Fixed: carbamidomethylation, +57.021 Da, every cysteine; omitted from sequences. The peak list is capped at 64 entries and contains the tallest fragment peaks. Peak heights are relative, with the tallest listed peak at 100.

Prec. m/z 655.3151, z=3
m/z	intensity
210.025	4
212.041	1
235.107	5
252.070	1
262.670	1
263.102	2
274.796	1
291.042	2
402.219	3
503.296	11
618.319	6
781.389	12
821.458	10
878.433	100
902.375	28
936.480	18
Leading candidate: STHFDWQLAPYDIAGSR
How sure: very likely
Modifications: none
Molecular formula: C89H126N24O27
Calculated monoisotopic mass: 1962.9224 Da
Mass error: +0.5 ppm
Share of listed intensity explained: 80%
Bond coverage: 5 of 16
Source protein: Argininosuccinate lyase (argH, A0AAI9EKW2)
Species: Clavibacter nebraskensis
Observed mass: 1962.923 Da
Order taken from the database: S1-Q7, L8-A9, I13-R17
Fragment assignments:
ion	m/z
y8	878.433
b7	902.375
y7	781.389
y5	503.296
y6	618.319
FD-CO internal	235.107
FD internal	263.102

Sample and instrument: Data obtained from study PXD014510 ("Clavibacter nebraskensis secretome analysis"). Derived from Clavibacter nebraskensis NCPPB 2581. Sample conditions: material: bacterial secretome; strain: DOAB232 (weakly aggressive); medium: tomato xylem sap (non-host). Enzymatic digestion was performed using trypsin. MS instrument: Q Exactive.